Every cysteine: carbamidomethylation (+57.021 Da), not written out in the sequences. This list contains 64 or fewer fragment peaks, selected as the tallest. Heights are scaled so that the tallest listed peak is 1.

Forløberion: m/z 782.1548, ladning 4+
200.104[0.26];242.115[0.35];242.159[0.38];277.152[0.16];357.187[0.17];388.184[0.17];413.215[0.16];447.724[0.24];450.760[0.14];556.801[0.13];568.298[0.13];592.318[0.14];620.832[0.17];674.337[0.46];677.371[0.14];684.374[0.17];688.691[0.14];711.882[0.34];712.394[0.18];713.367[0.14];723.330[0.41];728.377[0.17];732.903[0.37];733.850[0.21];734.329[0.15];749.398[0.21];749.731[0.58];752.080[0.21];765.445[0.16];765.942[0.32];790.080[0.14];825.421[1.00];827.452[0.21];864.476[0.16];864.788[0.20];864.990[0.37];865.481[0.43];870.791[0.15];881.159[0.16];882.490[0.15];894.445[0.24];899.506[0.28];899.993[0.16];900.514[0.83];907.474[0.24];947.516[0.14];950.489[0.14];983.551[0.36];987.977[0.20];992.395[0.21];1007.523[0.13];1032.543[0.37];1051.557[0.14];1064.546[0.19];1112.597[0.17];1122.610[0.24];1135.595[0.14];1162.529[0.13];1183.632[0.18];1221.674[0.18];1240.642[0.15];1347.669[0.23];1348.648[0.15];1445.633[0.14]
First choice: STAQQELDGK[+4.0251]PAS[+79.9663]PTPVIVASHTANK[+4.0251]EEK[+4.0251]
Chance of being right: 90%
PTMs: a SILAC label on K10, phosphorylation on S13, a SILAC label on K26 and a SILAC label on K29
Elemental formula: C129H202[2H]12N37O50P
Error: +2.2 ppm
Explained intensity: 22%
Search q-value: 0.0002
From protein: Coatomer subunit beta' (COPB2, P35606)
Position in protein: 847-875
Order not fixed by the main ion series: S1-Q4, E6-L7, D8-K10, P11-S13, P14-T15, P16-I18, S21-K29
Annotated peaks:
  242.115 b(3)-H2O
  388.184 b(4)
  688.691 y(19) 3+
  765.942 y(14) 2+
  790.080 y(22) 3+
  864.990 y(16) 2+
  870.791 y(24) 3+
  899.506 y(17)-H3PO4 2+
  947.516 y(8)-NH3
  983.551 y(19)-H3PO4 2+
  1032.543 y(19) 2+
  1051.557 y(9)
  1122.610 y(10)
  1221.674 y(11)

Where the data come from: The sample comes from Homo sapiens. Sample conditions: strain: Jurkat (CD22BBz CAR clone) co-incubated with NALM6; material: cells; time: 15 min co-incubation; extract: phosphopeptides (TiO2 and Fe-NTA enrichment); fraction: high pH fraction 11. Proteins were cut into peptides with trypsin. The mass spectrometer used was Q Exactive HF-X, with HCD as the fragmentation method.